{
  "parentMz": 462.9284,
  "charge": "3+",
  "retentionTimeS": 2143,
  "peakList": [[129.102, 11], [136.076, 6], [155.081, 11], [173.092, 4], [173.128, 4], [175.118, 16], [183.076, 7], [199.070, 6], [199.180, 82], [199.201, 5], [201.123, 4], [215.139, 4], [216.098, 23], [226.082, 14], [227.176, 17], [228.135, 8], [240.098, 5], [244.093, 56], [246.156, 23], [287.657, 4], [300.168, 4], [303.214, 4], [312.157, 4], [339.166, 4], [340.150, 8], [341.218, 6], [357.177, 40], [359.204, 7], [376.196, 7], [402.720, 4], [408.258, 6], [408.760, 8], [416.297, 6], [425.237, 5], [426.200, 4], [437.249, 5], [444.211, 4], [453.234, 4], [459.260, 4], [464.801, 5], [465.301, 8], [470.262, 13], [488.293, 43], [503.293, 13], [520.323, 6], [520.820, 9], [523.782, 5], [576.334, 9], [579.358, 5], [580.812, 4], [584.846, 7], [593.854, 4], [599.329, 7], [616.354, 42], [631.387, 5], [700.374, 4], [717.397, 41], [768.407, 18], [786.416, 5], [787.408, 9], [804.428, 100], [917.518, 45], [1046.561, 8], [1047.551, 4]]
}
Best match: LINELSTQK[GG]AR
Est. probability: 99%
Other possibilities: none
Monoisotopic mass: 1385.7627 Da | Error: +0.5 ppm | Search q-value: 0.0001 | Protein match: Myosin-4 (Myh4, Q5SX39) | Residues: 1273-1283 | Species: Mus musculus
Ion assignments:
  173.128 internal-LS-CO
  175.118 y1
  199.180 a2
  201.123 internal-LS
  216.098 internal-NE-CO
  226.082 internal-NE-H2O
  227.176 b2
  228.135 internal-IN
  244.093 internal-NE
  246.156 y2
  300.168 y4-NH3 2+
  339.166 internal-INE-H2O
  341.218 b3
  357.177 internal-INE
  359.204 y5 2+
  402.720 y6 2+
  444.211 internal-NELS
  453.234 b4-NH3
  459.260 y7 2+
  470.262 b4
  488.293 y3
  523.782 y8 2+
  580.812 y9 2+
  599.329 y4-NH3
  616.354 y4
  700.374 y5-NH3
  717.397 y5
  786.416 y6-H2O
  787.408 y6-NH3
  804.428 y6
  917.518 y7
  1046.561 y8

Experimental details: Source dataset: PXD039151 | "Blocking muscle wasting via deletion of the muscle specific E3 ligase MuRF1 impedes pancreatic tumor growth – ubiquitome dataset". The sample is from Mus musculus. Experimental condition: material: tibialis anterior muscle (pooled); extract: diGly (K-ε-GG) ubiquitin remnant peptide enrichment. The proteins underwent trypsin digestion. The measurements used Orbitrap Fusion Lumos as the mass spectrometer and HCD for fragmentation.